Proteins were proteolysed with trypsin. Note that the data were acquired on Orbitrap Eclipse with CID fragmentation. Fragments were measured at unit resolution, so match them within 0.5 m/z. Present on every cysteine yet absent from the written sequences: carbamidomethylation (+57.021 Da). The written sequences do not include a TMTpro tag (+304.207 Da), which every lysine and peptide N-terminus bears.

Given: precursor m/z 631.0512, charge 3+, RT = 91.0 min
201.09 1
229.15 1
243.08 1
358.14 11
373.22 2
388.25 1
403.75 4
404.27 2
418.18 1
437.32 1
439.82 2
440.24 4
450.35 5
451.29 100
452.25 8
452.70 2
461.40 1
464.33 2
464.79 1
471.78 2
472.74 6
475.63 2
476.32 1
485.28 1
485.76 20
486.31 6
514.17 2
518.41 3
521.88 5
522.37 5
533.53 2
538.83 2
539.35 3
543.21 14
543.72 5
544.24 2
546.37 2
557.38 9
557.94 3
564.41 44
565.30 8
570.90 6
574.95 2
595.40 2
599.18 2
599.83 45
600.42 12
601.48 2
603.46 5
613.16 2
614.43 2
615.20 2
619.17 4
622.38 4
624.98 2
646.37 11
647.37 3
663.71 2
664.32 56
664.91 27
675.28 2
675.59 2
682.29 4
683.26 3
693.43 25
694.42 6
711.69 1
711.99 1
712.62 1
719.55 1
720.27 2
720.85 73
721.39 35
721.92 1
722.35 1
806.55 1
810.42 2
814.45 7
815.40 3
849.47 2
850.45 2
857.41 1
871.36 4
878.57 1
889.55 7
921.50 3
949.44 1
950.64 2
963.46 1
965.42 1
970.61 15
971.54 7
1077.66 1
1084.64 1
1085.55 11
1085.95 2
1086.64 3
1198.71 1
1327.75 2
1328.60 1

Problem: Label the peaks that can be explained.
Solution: 451.29: y1 +K; 564.41: y2 +I; 693.43: y3 +E; 403.75: y4^2+ +I; 921.50: y5 +D; 539.35: y7^2+ +GV; 574.95: y8^2+ +A; 646.37: b3 +LDL; 814.45: b5 +PA; 871.36: b6 +G; 970.61: b7 +V; 485.76: b7^2+; 1085.55: b8 +D; 543.21: b8^2+; 599.83: b9^2+ +I; 1327.75: b10 +E; 664.32: b10^2+; 720.85: b11^2+ +I; 546.37: y2-18; 452.25: y1 iso1; 565.30: y2 iso1; 647.37: b3 iso1; 694.42: y3 iso1; 815.40: b5 iso1; 971.54: b7 iso1; 1328.60: b10 iso1

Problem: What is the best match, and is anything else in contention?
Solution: LDLPAGVDIEIK
Confidence: 99%

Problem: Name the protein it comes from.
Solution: 30S ribosomal protein S10 (rpsJ, A0ABY3WJH0), residues 90 to 101.

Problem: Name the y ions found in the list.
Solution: y1, y2, y3, y4, y5, y7 and y8.

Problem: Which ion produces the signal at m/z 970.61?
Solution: The peak at m/z 970.61 is b7: the first 7 residues (LDLPAGV), charge 1+.